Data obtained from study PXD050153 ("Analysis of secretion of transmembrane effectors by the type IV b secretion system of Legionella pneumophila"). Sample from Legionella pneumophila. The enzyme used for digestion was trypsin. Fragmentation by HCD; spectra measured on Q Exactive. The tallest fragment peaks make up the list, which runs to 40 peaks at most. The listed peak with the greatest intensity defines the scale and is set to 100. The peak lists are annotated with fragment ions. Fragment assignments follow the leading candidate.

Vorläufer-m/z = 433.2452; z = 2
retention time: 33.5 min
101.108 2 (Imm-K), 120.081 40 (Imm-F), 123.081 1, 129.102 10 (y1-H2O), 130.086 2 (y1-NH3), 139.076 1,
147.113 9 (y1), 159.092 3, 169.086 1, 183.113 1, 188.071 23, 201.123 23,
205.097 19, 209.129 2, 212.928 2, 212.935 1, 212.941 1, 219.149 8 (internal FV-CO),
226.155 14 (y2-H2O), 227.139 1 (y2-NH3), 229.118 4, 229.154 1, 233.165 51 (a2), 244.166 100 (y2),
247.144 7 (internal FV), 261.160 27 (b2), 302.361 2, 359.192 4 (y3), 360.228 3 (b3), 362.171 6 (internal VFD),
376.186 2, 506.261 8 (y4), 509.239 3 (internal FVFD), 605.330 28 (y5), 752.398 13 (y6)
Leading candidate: LFVFDPK
Estimated confidence: 99%
Share of listed intensity explained: 79%
Bond coverage: 6 of 6
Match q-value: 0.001
Protein match: Enhanced entry protein EnhA (C3928_04245, A0A0C9NYS4)
Location: 61-67
Species: Legionella pneumophila
Precursor neutral mass: 864.476 Da
Order taken from the database: none